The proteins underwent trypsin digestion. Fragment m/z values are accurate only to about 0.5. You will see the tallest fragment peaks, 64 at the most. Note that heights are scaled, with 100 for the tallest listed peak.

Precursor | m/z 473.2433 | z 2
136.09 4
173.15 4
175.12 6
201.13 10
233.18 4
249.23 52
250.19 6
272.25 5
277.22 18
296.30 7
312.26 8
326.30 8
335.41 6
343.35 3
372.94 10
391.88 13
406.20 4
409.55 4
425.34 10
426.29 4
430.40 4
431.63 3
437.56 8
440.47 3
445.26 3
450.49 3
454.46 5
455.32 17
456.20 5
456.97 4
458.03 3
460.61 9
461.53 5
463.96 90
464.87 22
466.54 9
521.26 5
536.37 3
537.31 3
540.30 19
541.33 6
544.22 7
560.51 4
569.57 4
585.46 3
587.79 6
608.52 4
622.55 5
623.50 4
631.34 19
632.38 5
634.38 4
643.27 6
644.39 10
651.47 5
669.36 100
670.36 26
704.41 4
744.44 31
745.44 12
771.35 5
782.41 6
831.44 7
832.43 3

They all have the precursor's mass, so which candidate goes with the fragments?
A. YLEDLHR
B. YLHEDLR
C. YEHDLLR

A; YLEDLHR. Matched ions (b and y): 13 for A, 8 for B and 5 for C.

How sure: high, 98%
Ions assigned:
669.36: y5
463.96: p-18^2
249.23: a2
670.36: y5+i
540.30: y4
277.22: b2
391.88: y6^2
425.34: y3
326.30: y5-18^2
312.26: y2
782.41: y6
175.12: y1
541.33: y4+i
771.35: b6
651.47: y5-18
521.26: b4
406.20: b3
634.38: b5